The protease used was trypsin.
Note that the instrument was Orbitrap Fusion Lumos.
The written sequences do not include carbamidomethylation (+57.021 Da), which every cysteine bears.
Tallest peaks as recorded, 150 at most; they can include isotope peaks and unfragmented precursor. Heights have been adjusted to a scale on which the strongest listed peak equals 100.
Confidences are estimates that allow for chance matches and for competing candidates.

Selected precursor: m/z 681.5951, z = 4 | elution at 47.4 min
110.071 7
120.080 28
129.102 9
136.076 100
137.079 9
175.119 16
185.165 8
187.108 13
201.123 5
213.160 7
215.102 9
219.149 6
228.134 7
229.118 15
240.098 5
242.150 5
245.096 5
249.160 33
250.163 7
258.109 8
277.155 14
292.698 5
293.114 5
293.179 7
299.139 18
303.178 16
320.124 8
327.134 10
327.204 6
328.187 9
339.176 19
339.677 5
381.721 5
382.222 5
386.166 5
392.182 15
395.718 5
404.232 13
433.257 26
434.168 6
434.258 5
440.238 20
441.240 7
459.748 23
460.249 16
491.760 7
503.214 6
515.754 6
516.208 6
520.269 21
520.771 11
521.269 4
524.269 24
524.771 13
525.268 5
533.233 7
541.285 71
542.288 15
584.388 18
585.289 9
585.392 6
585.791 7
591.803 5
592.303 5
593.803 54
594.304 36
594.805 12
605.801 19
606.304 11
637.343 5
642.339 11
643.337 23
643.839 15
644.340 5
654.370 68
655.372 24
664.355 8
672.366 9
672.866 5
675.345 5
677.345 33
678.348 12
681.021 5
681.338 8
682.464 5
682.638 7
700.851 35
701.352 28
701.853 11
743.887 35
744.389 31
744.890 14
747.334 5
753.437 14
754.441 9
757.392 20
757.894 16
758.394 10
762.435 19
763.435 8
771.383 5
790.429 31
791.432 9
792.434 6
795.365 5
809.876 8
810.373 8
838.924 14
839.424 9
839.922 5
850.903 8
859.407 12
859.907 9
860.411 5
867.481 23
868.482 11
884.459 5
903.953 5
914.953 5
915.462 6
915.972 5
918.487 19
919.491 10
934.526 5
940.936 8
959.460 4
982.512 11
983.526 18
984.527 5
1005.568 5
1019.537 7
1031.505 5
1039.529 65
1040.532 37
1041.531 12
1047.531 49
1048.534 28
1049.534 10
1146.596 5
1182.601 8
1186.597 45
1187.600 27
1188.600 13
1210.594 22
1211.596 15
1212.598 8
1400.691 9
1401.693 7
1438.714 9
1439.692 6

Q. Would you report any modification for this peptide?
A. Yes, report oxidation on M5.

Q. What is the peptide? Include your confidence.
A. YLRPM(ox)IQEYLDVFGDNVITHQR (99%)

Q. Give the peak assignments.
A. {"110.071": "immonium H", "120.080": "immonium F", "136.076": "immonium Y", "137.079": "immonium Y 13C", "175.119": "y1", "185.165": "VI-CO internal", "187.108": "DV-CO internal", "201.123": "LD-CO internal", "213.160": "VI internal", "215.102": "DV internal", "229.118": "LD internal", "240.098": "QE-H2O internal", "242.150": "IQ internal", "245.096": "PM(ox) internal", "249.160": "a2", "250.163": "a2 13C", "258.109": "QE internal", "277.155": "b2", "293.114": "EY internal", "303.178": "y2", "320.124": "FGD internal", "327.204": "NVI internal", "328.187": "LDV internal", "339.176": "b5++", "339.677": "b5++ 13C", "386.166": "GDNV internal", "392.182": "YLD internal", "395.718": "b6++", "433.257": "b3", "434.168": "FGDN internal", "434.258": "b3 13C", "440.238": "y3", "441.240": "y3 13C", "459.748": "b7++", "460.249": "b7++ 13C", "491.760": "y8++", "515.754": "b8-NH3++", "520.269": "y9++", "520.771": "y9++ 13C", "521.269": "y9++ 13C2", "524.269": "b8++", "524.771": "b8++ 13C", "525.268": "b8++ 13C2", "541.285": "y4", "542.288": "y4 13C", "585.289": "y10-NH3++", "585.791": "y10-NH3++ 13C", "593.803": "y10++", "594.304": "y10++ 13C", "594.805": "y10++ 13C2", "605.801": "b9++", "606.304": "b9++ 13C", "637.343": "y5-NH3", "643.337": "y11++", "643.839": "y11++ 13C", "644.340": "y11++ 13C2", "654.370": "y5", "655.372": "y5 13C", "677.345": "b5", "678.348": "b5 13C", "700.851": "y12++", "701.352": "y12++ 13C", "701.853": "y12++ 13C2", "753.437": "y6", "754.441": "y6 13C", "757.392": "y13++", "757.894": "y13++ 13C", "758.394": "y13++ 13C2", "762.435": "a6", "763.435": "a6 13C", "790.429": "b6", "791.432": "b6 13C", "792.434": "b6 13C2", "838.924": "y14++", "839.424": "y14++ 13C", "839.922": "y14++ 13C2", "867.481": "y7", "868.482": "y7 13C", "918.487": "b7", "919.491": "b7 13C", "982.512": "y8", "983.526": "b8-CH4SO", "984.527": "b8-CH4SO 13C", "1019.537": "a8", "1039.529": "y9", "1040.532": "y9 13C", "1041.531": "y9 13C2", "1047.531": "b8", "1048.534": "b8 13C", "1049.534": "b8 13C2", "1146.596": "b9-CH4SO", "1182.601": "a9", "1186.597": "y10", "1187.600": "y10 13C", "1188.600": "y10 13C2", "1210.594": "b9", "1211.596": "b9 13C", "1212.598": "b9 13C2", "1400.691": "y12", "1401.693": "y12 13C", "1438.714": "b11"}

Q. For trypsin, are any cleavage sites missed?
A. None were missed.

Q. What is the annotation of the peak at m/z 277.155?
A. It is b2 at m/z 277.155: the first 2 residues (YL), charge 1+.